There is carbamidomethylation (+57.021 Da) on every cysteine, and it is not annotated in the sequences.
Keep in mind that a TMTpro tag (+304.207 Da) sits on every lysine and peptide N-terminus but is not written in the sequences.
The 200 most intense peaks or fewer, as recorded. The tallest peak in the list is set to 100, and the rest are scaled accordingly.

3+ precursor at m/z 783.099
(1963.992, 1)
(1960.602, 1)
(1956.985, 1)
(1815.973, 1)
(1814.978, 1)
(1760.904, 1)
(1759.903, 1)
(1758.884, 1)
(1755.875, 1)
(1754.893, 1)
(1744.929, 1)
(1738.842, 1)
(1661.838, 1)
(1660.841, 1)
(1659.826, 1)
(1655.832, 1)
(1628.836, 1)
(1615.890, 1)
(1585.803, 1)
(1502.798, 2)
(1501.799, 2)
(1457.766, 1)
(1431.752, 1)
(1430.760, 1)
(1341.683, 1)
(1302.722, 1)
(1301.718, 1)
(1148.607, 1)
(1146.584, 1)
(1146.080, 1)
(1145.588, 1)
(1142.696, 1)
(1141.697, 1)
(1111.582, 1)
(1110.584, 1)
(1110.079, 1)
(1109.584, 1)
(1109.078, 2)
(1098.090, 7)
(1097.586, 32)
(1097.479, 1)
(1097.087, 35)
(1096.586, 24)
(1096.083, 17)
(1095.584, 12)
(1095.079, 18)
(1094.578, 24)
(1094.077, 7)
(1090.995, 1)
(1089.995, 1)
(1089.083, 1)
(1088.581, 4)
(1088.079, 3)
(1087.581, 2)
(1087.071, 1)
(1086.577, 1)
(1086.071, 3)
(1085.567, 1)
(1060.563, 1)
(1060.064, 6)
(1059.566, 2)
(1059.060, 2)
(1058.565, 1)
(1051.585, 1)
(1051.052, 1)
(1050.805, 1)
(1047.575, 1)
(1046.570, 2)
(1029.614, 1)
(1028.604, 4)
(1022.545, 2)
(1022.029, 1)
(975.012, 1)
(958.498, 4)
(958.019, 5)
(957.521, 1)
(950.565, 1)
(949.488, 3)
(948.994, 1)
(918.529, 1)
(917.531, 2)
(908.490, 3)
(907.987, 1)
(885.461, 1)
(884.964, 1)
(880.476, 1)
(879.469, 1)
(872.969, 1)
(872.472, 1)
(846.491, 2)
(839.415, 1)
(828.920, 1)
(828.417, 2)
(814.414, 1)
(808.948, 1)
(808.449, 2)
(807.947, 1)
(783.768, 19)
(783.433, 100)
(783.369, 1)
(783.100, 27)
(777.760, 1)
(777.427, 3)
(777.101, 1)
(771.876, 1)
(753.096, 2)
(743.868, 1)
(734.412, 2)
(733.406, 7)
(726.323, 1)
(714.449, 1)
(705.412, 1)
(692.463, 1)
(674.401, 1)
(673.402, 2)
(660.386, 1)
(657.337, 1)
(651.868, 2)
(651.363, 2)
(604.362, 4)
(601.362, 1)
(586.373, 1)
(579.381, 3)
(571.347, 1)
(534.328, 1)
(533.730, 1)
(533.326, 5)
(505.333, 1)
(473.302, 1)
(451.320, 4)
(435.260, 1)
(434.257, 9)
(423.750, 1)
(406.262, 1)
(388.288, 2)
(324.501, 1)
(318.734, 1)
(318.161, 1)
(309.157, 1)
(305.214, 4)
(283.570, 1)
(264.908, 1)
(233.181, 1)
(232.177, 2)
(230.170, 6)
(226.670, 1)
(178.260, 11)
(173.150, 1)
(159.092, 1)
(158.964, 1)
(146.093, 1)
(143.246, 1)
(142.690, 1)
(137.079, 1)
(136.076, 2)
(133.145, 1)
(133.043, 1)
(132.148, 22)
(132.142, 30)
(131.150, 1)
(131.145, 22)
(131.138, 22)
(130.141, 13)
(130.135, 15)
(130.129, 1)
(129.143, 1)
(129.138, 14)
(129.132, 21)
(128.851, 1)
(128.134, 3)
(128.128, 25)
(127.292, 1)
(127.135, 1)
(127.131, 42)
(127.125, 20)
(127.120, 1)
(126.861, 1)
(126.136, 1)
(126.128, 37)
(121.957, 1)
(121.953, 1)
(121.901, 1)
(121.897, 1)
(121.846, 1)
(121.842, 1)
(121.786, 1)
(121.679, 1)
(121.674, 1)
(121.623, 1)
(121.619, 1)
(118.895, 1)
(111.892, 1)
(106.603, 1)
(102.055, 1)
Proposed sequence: none found
Neutral mass: 2346.275 Da

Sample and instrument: In terms of species, the sample is from Mus musculus. Sample conditions: material: heart. Protein cleavage by trypsin. The instrument in this experiment was Orbitrap Fusion Lumos; ions were fragmented by HCD.